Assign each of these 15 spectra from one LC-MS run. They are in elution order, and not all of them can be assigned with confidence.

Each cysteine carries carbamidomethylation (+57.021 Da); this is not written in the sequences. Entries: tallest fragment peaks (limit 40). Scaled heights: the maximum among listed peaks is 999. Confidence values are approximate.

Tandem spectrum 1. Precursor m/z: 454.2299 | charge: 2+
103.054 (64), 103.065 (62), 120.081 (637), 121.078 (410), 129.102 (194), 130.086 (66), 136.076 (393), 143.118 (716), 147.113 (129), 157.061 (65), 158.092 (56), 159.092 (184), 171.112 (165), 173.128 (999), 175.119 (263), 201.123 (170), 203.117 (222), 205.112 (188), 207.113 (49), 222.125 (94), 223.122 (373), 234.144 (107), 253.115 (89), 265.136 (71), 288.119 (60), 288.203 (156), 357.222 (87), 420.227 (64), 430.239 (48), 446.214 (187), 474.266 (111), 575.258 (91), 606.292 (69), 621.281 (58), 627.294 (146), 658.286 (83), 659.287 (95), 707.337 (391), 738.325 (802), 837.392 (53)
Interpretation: SLSEAWSK
How sure: moderate, 65%
Next best: none
Measured neutral mass: 906.445 Da
Ion assignments:
- 173.128: a2
- 707.337: y6
- 129.102: y1-H2O
- 159.092: Imm-W
- 201.123: b2
- 147.113: y1
- 234.144: y2
- 130.086: y1-NH3
- 420.227: y3
- 288.119: int(SEA)

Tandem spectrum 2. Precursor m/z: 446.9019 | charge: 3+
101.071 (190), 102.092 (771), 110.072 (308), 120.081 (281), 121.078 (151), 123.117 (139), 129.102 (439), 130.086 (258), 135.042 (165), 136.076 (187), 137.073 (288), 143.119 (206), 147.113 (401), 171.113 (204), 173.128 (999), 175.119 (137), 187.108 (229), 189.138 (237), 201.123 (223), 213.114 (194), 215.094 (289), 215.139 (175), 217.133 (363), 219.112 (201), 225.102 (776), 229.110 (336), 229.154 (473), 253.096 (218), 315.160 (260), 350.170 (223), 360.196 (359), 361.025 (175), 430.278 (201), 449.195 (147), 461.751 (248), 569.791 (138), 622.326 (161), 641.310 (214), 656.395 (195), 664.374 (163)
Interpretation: TVSEHEPLDLAK
How sure: moderate, 80%
Next best: none
Measured neutral mass: 1337.684 Da
Ion assignments:
- 173.128: a2
- 129.102: y1-H2O
- 147.113: y1
- 110.072: Imm-H
- 130.086: y1-NH3
- 461.751: y8²⁺
- 201.123: b2
- 656.395: y6
- 569.791: y10²⁺

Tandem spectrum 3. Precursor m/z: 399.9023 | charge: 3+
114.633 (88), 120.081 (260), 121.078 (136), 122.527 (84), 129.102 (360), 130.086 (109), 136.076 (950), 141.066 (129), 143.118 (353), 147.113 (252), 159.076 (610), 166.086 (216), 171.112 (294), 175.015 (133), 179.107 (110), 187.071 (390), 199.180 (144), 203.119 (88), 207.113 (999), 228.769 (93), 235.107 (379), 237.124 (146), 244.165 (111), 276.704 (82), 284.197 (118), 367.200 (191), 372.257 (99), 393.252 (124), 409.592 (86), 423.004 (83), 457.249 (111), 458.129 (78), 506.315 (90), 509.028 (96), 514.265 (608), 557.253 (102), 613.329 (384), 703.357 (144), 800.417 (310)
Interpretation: LGILPTDDKPK with an M+1 precursor
How sure: very high, 99%
Next best: none
Modified residues: none; Bond coverage: 7 of 10; Measured neutral mass: 1196.685 Da (M+1 peak)
Ion assignments:
- 129.102: y1-H2O
- 143.118: a2
- 800.417: y7
- 171.112: b2
- 147.113: y1
- 703.357: y6
- 284.197: b3
- 244.165: y2
- 457.249: y8²⁺
- 130.086: y1-NH3
- 557.253: int(PTDDK)
- 372.257: y3

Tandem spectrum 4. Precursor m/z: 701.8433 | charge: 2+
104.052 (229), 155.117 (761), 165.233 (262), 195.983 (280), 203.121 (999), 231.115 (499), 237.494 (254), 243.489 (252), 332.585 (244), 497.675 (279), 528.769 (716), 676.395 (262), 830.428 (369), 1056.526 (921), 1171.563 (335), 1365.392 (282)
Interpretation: VMDPENLNENVK with an M+1 precursor
How sure: moderate, 80%
Next best: none
Measured neutral mass: 1401.672 Da (M+1 peak)
Ion assignments:
- 203.121: a2
- 1056.526: y9
- 528.769: y9²⁺
- 231.115: b2
- 830.428: y7
- 1171.563: y10
- 104.052: Imm-M

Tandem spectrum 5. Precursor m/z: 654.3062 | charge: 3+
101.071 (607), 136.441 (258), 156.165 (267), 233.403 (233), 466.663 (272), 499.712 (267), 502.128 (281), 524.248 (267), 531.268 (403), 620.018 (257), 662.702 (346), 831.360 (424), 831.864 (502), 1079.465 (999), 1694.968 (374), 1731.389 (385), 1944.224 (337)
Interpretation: LGQSSALSHPIDDDAYDR with an M+1 precursor
How sure: low, 60%
Next best: none
Measured neutral mass: 1959.897 Da (M+1 peak)
Ion assignments:
- 1079.465: y9
- 101.071: Imm-Q
- 831.864: y15²⁺ 13C
- 831.360: y15²⁺
- 524.248: y4

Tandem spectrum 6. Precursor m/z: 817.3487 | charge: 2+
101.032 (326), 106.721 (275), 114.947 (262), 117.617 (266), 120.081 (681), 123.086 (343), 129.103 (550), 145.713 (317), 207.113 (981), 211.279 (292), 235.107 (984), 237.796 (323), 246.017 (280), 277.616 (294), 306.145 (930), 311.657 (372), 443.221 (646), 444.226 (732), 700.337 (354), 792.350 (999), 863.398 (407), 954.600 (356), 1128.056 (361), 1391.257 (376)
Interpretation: SFAFDSDAPGAGM(ox)SEK with an M+1 precursor
How sure: high, 90%
Next best: none
Modified residues: oxidation on M13; Bond coverage: 4 of 15; Measured neutral mass: 1632.683 Da (M+1 peak)
Ion assignments:
- 792.350: y8
- 235.107: b2
- 207.113: a2
- 306.145: b3
- 120.081: Imm-F
- 129.103: y1-H2O
- 863.398: y9

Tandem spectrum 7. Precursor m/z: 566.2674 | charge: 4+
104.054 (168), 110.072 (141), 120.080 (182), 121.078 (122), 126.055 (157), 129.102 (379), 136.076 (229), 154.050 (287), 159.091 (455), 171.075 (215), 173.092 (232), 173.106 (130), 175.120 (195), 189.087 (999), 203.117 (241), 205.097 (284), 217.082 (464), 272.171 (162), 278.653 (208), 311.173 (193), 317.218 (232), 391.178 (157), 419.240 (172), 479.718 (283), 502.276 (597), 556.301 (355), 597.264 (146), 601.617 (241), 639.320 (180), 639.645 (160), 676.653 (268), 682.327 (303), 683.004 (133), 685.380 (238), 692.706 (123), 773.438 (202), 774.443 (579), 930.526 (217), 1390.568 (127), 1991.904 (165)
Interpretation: SEELERPNLGGNDMYHFPR with an M+1 precursor
How sure: high, 90%
Next best: none
Modified residues: none; Bond coverage: 8 of 18; Measured neutral mass: 2261.040 Da (M+1 peak)
Ion assignments:
- 189.087: a2
- 217.082: b2
- 556.301: y4
- 682.327: y17³⁺
- 601.617: y15³⁺
- 136.076: Imm-Y
- 278.653: y4²⁺
- 175.120: y1
- 120.080: Imm-F
- 639.320: y16³⁺
- 419.240: y3
- 104.054: Imm-M
- 272.171: y2
- 597.264: y10²⁺
- 110.072: Imm-H

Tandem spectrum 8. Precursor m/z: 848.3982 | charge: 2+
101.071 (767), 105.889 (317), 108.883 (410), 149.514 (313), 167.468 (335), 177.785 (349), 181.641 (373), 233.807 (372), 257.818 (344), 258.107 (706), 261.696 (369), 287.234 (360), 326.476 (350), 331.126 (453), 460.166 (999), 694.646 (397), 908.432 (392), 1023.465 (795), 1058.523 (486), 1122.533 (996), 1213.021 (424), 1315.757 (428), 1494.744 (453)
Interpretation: SDQEIVDATM(ox)EELAK with an M+1 precursor
How sure: high, 90%
Next best: none
Modified residues: oxidation on M10; Bond coverage: 5 of 14; Measured neutral mass: 1694.782 Da (M+1 peak)
Ion assignments:
- 460.166: b4
- 1122.533: y10
- 1023.465: y9
- 101.071: Imm-Q
- 331.126: b3
- 908.432: y8

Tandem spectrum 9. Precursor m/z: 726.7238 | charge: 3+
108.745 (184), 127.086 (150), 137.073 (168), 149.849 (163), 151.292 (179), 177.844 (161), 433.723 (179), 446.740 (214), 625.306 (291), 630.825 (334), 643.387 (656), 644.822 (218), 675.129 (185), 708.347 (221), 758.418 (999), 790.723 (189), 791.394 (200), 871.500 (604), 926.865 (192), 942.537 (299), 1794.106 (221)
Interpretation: VM(ox)IHQPLGGAGGTAIDGALQVR with an M+1 precursor
How sure: high, 90%
Next best: none
Modified residues: oxidation on M2; Bond coverage: 6 of 21; Measured neutral mass: 2177.150 Da (M+1 peak)
Ion assignments:
- 758.418: y7
- 643.387: y6
- 871.500: y8
- 942.537: y9
- 625.306: b5
- 644.822: b14-H2O²⁺
- 446.740: b8²⁺

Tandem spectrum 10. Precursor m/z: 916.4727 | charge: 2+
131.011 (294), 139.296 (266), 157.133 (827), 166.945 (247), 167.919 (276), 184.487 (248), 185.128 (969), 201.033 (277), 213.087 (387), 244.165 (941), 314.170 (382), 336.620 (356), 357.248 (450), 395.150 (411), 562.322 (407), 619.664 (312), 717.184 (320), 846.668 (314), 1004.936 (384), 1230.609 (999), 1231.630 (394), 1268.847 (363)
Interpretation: AIETSVSENAETEILPK with an M+1 precursor
How sure: high, 90%
Next best: none
Modified residues: none; Bond coverage: 5 of 16; Measured neutral mass: 1830.931 Da (M+1 peak)
Ion assignments:
- 1230.609: y11
- 185.128: b2
- 244.165: y2
- 157.133: a2
- 357.248: y3
- 314.170: b3

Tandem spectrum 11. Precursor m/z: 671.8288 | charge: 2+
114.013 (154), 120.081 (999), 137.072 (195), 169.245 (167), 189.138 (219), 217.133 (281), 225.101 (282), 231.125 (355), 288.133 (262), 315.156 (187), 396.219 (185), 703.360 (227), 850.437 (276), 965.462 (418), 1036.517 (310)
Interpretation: GTFADFESAIQR with an M+1 precursor
How sure: high, 90%
Next best: none
Modified residues: none; Bond coverage: 4 of 11; Measured neutral mass: 1341.643 Da (M+1 peak)
Ion assignments:
- 120.081: Imm-F
- 965.462: y8
- 1036.517: y9
- 850.437: y7
- 288.133: b3-H2O
- 703.360: y6

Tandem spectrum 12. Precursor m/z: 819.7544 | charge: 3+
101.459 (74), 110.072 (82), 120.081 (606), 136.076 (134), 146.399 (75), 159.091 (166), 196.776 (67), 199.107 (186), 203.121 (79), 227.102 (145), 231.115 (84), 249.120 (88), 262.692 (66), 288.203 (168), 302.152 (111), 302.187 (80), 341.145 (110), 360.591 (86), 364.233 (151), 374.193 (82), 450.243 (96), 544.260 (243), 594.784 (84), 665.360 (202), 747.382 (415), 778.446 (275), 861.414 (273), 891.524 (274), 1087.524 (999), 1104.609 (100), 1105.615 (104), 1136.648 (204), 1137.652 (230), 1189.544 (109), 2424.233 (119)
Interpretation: LLHETALLSSGFTPENPAEFGAR
How sure: high, 90%
Next best: none
Modified residues: none; Bond coverage: 9 of 22; Measured neutral mass: 2456.241 Da
Ion assignments:
- 1087.524: y10
- 120.081: Imm-F
- 747.382: y7
- 778.446: b7
- 891.524: b8
- 861.414: y8
- 544.260: y10²⁺
- 665.360: b6
- 199.107: int(TP)
- 364.233: b3
- 227.102: int(PE)
- 341.145: int(PEN)
- 1105.615: b11-H2O 13C
- 1104.609: b11-H2O
- 450.243: y4
- 594.784: y11²⁺
- 374.193: y7²⁺
- 110.072: Imm-H

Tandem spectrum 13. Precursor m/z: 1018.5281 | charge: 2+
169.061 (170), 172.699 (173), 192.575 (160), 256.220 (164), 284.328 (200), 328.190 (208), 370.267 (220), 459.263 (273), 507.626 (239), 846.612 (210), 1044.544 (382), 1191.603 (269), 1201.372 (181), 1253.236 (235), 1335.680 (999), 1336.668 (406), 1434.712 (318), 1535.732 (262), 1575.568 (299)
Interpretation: STLAGATVGSFTGGALADNLGR
How sure: low, 60%
Next best: none
Measured neutral mass: 2035.042 Da
Ion assignments:
- 1335.680: y14
- 1044.544: y11
- 1434.712: y15
- 459.263: y4
- 1191.603: y12
- 328.190: y3-NH3

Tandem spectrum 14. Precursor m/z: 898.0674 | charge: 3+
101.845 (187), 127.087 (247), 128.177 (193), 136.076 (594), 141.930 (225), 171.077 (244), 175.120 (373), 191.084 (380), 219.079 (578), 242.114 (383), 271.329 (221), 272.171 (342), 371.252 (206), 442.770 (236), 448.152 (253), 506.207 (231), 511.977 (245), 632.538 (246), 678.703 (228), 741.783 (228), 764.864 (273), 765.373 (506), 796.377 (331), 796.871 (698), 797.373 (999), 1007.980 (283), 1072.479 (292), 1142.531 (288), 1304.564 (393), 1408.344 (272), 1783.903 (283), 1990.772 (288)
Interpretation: M(ox)ANDTEYGLAAYAYTEN(deam)IEHGWR
How sure: low, 60%
Next best: none
Measured neutral mass: 2691.180 Da
Ion assignments:
- 797.373: y13-H2O²⁺ 13C
- 796.871: y13-H2O²⁺
- 136.076: Imm-Y
- 219.079: b2
- 191.084: a2
- 175.120: y1
- 1072.479: y18²⁺
- 1142.531: y9
- 1007.980: y17²⁺
- 448.152: b4

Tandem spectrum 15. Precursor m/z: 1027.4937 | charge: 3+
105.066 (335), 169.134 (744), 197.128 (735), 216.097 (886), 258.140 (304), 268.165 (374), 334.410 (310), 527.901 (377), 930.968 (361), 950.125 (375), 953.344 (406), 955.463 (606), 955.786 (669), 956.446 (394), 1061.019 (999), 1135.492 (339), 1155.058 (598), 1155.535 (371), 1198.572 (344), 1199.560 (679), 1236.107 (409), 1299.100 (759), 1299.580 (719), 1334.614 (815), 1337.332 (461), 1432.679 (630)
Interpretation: SQPVASNSSTPYPFNESEIDRELNELR with an M+1 precursor
How sure: high, 90%
Next best: none
Modified residues: none; Bond coverage: 7 of 26; Measured neutral mass: 3079.459 Da (M+1 peak)
Ion assignments:
- 1061.019: y17²⁺
- 216.097: b2
- 1334.614: y23²⁺
- 1299.100: y22²⁺
- 169.134: int(PV-CO)
- 197.128: int(PV)
- 1299.580: b13-NH3
- 1432.679: y25²⁺
- 955.463: y25³⁺
- 1155.058: y19²⁺
- 268.165: int(PVA)
- 930.968: y15²⁺
- 1198.572: y20²⁺

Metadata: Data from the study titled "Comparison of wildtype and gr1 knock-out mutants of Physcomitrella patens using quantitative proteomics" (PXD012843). Sample organism: Physcomitrium patens. 15N metabolic labelling of protonema, mill homogenisation, SDS extraction, FASP tryptic digestion; nanoLC C18 50 cm gradient on Q Exactive Plus, positive mode, top-12 HCD data-dependent acquisition. Recorded for this sample: material: protonema; treatment: high light; time: 1 h; mixed genotypes: wild type background (plastid roGFP2 sensor line) and gr1 knockout. The enzyme used for digestion was trypsin. The fragmentation method was HCD.